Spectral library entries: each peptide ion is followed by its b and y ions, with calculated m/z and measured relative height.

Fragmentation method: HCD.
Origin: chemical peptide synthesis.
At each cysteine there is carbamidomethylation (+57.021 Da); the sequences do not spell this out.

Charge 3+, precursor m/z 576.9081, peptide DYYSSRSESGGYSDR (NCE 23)
• MZ 279.098, rel 17, ann b2
• MZ 371.162, rel 2, ann y7++
• MZ 377.178, rel 2, ann y3
• MZ 442.161, rel 3, ann b3
• MZ 540.241, rel 2, ann y4
• MZ 557.250, rel 2, ann y10++
• MZ 597.263, rel 3, ann y5
• MZ 600.766, rel 9, ann y11++
• MZ 644.282, rel 48, ann y12++
• MZ 654.284, rel 4, ann y6
• MZ 725.813, rel 100, ann y13++
• MZ 741.316, rel 5, ann y7
• MZ 988.401, rel 1, ann b8

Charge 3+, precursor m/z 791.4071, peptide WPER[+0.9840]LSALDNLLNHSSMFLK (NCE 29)
• MZ 147.113, rel 46, ann y1
• MZ 260.197, rel 15, ann y2
• MZ 284.139, rel 11, ann b2
• MZ 407.265, rel 11, ann y3
• MZ 413.182, rel 14, ann b3
• MZ 425.218, rel 12, ann y7++
• MZ 482.239, rel 11, ann y8++
• MZ 538.781, rel 9, ann y9++
• MZ 625.338, rel 10, ann y5
• MZ 652.345, rel 41, ann y11++
• MZ 683.351, rel 13, ann b5
• MZ 709.858, rel 10, ann y12++
• MZ 712.370, rel 54, ann y6
• MZ 766.401, rel 35, ann y13++
• MZ 801.919, rel 42, ann y14++
• MZ 845.435, rel 100, ann y15++
• MZ 849.429, rel 48, ann y7
• MZ 901.977, rel 100, ann y16++
• MZ 954.504, rel 9, ann b8
• MZ 963.472, rel 99, ann y8
• MZ 980.520, rel 15, ann y17++
• MZ 1045.041, rel 16, ann y18++
• MZ 1076.556, rel 55, ann y9
• MZ 1093.567, rel 35, ann y19++
• MZ 1183.574, rel 13, ann b10